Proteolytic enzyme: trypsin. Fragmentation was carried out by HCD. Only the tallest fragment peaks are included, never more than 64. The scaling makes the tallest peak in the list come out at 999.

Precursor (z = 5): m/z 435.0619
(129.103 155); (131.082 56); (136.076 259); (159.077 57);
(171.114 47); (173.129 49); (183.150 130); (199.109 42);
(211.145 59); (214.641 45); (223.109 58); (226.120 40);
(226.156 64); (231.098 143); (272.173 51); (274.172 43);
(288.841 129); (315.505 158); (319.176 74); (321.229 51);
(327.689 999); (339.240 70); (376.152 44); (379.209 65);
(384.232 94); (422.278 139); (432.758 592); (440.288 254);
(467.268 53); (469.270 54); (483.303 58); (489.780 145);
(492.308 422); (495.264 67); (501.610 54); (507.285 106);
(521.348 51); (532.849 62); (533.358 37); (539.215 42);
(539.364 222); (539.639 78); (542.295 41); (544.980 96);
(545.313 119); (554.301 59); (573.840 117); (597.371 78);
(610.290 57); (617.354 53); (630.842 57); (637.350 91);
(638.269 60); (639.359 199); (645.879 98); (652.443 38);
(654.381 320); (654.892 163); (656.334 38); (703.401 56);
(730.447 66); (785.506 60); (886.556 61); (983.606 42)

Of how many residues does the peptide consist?
The peptide is 19 residues long.

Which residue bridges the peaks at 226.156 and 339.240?
The gap comes to 113.084. The residue that fits is leucine or isoleucine (L/I), residue mass 113.084.

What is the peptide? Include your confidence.
  KPLTVLNKGLENPLPERPR: 99%

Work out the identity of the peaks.
* 171.114 = int GL
* 183.150 = int PL-CO
* 211.145 = int PL
* 214.641 = y3 2+
* 226.156 = b2
* 272.173 = y2
* 288.841 = y7 3+
* 319.176 = y5-NH3 2+
* 321.229 = b3-H2O
* 327.689 = y5 2+
* 339.240 = b3
* 384.232 = y6 2+
* 422.278 = b4-H2O
* 432.758 = y7 2+
* 440.288 = b4
* 469.270 = y12 3+
* 489.780 = y8 2+
* 507.285 = y13 3+
* 521.348 = b5-H2O
* 532.849 = b10 2+
* 544.980 = y14 3+
* 545.313 = y14 3+ iso1
* 554.301 = y9 2+
* 597.371 = b11 2+
* 630.842 = y11-NH3 2+
* 637.350 = y5-NH3
* 639.359 = y11 2+
* 645.879 = b12-NH3 2+
* 652.443 = b6
* 703.401 = y12 2+

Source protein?
Serine/threonine-protein kinase PLK1 (PLK1, P53350), residues 338 to 356.

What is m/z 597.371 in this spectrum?
m/z 597.371, ion b11 2+, the first 11 residues (KPLTVLNKGLE), charge 2+.

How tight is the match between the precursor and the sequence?
The calculated value is m/z 435.0590, and the resulting error is +6.7 ppm.